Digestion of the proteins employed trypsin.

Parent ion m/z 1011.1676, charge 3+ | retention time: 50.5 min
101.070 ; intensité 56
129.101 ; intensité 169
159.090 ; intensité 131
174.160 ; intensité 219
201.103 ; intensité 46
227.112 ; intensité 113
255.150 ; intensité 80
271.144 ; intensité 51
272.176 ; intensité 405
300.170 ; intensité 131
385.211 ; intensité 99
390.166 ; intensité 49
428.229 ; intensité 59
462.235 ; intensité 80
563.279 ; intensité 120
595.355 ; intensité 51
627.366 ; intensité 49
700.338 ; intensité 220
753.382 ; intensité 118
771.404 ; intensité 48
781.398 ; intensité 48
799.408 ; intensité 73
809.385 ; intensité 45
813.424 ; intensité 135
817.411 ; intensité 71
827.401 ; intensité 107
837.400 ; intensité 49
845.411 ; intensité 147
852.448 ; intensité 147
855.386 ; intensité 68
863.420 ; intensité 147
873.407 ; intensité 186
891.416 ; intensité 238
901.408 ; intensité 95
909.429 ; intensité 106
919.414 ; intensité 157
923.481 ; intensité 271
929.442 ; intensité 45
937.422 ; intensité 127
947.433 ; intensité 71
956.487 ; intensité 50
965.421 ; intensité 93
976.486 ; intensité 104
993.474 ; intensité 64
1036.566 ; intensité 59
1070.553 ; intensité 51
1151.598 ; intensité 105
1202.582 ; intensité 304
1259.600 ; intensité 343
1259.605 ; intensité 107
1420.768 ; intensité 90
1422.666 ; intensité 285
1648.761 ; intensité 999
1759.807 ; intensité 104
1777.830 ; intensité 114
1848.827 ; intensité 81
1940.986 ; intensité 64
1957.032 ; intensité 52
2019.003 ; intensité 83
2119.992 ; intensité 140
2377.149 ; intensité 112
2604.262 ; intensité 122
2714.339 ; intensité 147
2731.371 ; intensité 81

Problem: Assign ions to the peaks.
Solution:
- 462.235: y4
- 563.279: y5 +T
- 700.338: y6 +H
- 976.486: y8 +YI
- 1202.582: y10 +PE
- 1259.600: y11 +G
- 1422.666: y12 +Y
- 1648.761: y14 +PE
- 1848.827: y16 +AE
- 2119.992: y19 +TGI
- 2377.149: y22 +SAV
- 2604.262: y25 +GGI
- 300.170: b2 +WI
- 428.229: b3 +Q
- 813.424: b8
- 1759.807: y15-H2O
- 272.176: a2
- 390.166: int(PEY)
- 101.070: immonium Q
- 159.090: immonium W

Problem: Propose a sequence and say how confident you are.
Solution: WIQGGISAVTGIAEPEYGPEYIHTSAER
Posterior probability: 99%
Alternative assignments: none in contention

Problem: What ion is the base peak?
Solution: At m/z 1648.761: y14, corresponding to the last 14 residues (PEYGPEYIHTSAER), charge 1+.

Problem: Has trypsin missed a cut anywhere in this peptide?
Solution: No missed sites.